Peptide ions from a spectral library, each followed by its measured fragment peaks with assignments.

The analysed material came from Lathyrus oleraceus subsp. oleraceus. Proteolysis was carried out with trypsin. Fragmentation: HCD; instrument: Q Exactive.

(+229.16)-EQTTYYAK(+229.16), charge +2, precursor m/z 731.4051
[
112.087	40
136.076	215 = imm. Y
158.092	49
165.139	59
169.152	34
173.150	94
175.119	230
176.159	31
185.092	31
186.153	122
188.159	82
199.156	32
212.103	32 = int QT-18
230.113	27 = int QT
230.170	999 = cleaved tag
230.182	28
240.098	54
241.082	32
247.197	29
259.197	30
265.118	29 = int TY
269.181	29
274.188	37
287.192	118
326.202	46
331.218	238 = a1
348.154	28
359.213	376 = b1
372.280	66
376.238	37
376.275	249 = y1
400.275	48
411.293	33
447.313	180 = y2
457.298	42
459.276	87 = a2
474.323	28
487.272	244 = b2
543.345	29
544.293	47
560.324	85 = a3
570.309	33 = b3-18
571.341	34
588.320	121 = b3
610.378	197 = y3
645.340	93
661.372	68 = a4
671.356	76 = b4-18
689.366	192 = b4
711.398	29
729.406	27
773.439	114 = y4
824.435	95 = a5
834.418	65 = b5-18
852.429	147 = b5
874.490	66 = y5
975.535	49 = y6
987.498	55 = a6
1015.488	76 = b6
1025.525	39
1303.640	40
1304.653	83
1306.676	83
1307.665	137
]
Confidence: high

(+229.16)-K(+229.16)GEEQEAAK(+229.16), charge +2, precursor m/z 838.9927
[
117.972	30
119.514	31
136.076	36
147.025	35
155.126	89
156.123	69
173.150	98
175.156	51
179.851	46
186.153	106
188.159	61
190.065	43
190.852	55
207.776	43
222.589	45
227.380	45
227.657	46
230.170	999 = cleaved tag
240.722	42
244.990	52
247.197	56
262.603	47
272.117	48
286.892	51
350.376	53
376.275	248 = y1
447.313	156 = y2
518.351	195 = y3
559.434	93 = a1
587.427	189 = b1
615.836	63 = b7(2+)
644.447	63 = b2
773.490	136 = b3
775.454	82 = y5
830.476	86 = prec-17(2+)
902.534	75 = b4
910.895	62
932.919	65
993.582	72
1090.555	128 = y8
1130.641	79
1159.634	114 = b6
1230.682	163 = b7
1266.350	85
1302.711	83
1447.823	89
1481.035	83
1504.841	84
1519.855	317
1522.863	300
]
Confidence: high

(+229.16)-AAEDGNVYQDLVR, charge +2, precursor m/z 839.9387
[
110.071	130
112.087	76 = imm. R-17
116.071	65
120.081	90
122.009	291
136.071	50
136.076	650 = imm. Y
157.109	51 = y1-18
158.092	117 = y1-17
172.072	60 = int GN
173.150	89
175.119	711 = y1
186.153	65
188.160	85
199.071	45
213.159	49 = int LV
230.170	999 = cleaved tag
239.139	51
240.097	57
241.082	98
244.093	98 = int QD
256.092	78
257.160	71 = y2-17
259.092	50
261.124	46
273.212	329 = a1
274.188	46 = y2
276.167	420
292.129	79 = int YQ
301.207	298 = b1
308.073	134
336.068	122
342.130	71
344.250	87 = a2
370.243	50 = y3-17
372.244	136 = b2
376.275	80
387.271	426 = y3
390.131	65
407.156	142 = int YQD
443.729	48
473.292	60 = a3
501.287	111 = b3
502.298	66 = y4
616.314	242 = b4
661.952	51
673.337	58 = b5
688.328	127
728.667	47
759.386	127 = a6
787.378	330 = b6
793.419	93 = y6
858.455	71 = a7
864.597	57
886.449	208 = b7
1063.550	225 = y9
1292.590	76 = b10
1378.658	62 = y12
1379.669	72 = y12 iso1
1521.729	51
1522.733	56
1523.764	72
1524.754	123
1694.625	65
]
Confidence: fairly high

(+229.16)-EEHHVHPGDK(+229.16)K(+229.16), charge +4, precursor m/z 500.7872
[
110.072	999 = imm. H
111.069	13
155.126	20
159.133	15
164.118	27
166.061	51
173.150	19
175.119	19
176.159	29
188.160	18
209.140	93 = int HV-28
220.108	33
230.170	237 = cleaved tag
235.119	63 = int HP
237.134	76 = int HV
270.109	14 = int PGD
274.130	15
275.124	23 = int HH
299.164	18
313.161	14 = b3(2+)
331.217	42 = a1
356.182	49
359.212	113 = b1
359.696	19
367.270	144 = y2(2+)
367.693	106
374.566	19
376.275	61 = y1
381.690	94 = b4(2+)
417.228	15
422.760	18
423.257	19
424.786	24 = y3(2+)
431.226	18 = b5(2+)
453.295	96 = y4(2+)
460.260	88 = a2
488.255	297 = b2
561.345	36 = y6-18(2+)
570.350	28 = y6(2+)
575.408	35
576.406	39
579.415	32
581.326	15
597.319	182 = a3
607.306	17 = b3-18
625.313	450 = b3
645.378	28
718.385	14
733.537	14 = y2
734.378	67 = a4
747.459	17
748.458	20
751.467	16
762.372	122 = b4
773.474	17
827.489	13
828.490	16
830.502	15
833.449	13 = a5
844.507	72
845.508	113
848.515	82
861.442	33 = b5
1002.636	24 = y5
]
Confidence: high